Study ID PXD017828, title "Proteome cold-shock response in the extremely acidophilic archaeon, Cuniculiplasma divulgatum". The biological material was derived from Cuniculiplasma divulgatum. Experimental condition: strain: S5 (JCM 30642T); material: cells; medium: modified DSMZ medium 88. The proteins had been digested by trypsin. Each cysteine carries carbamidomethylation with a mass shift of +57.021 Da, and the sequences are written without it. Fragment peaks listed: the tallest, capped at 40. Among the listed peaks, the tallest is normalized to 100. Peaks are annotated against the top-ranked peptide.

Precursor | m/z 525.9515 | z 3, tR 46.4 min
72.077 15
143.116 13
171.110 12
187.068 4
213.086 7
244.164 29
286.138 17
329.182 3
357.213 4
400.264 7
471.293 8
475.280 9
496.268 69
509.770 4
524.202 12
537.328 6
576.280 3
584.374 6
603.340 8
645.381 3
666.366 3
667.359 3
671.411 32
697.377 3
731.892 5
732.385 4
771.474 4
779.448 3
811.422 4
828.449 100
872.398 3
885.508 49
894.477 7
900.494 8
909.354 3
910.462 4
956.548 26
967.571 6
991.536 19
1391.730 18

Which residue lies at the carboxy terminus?
R, arginine.

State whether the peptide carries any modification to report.
No reportable modification.

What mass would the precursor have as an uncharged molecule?
Result 1574.833 Da; calc: (m/z − 1.00728) × 3.

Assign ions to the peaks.
400.26 (y3 +PKR); 537.33 (y4 +H); 666.37 (y5 +E); 779.45 (y6 +L); 894.48 (y7 +D); 991.54 (y8 +P); 496.27 (y8++); 603.34 (y10++ +TL); 1391.73 (y12 +GE); 731.89 (y13++ +A)

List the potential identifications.
LAGETLPDLEHPKR, secure

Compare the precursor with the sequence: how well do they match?
Theory gives m/z 525.9545; the error is then -5.7 ppm.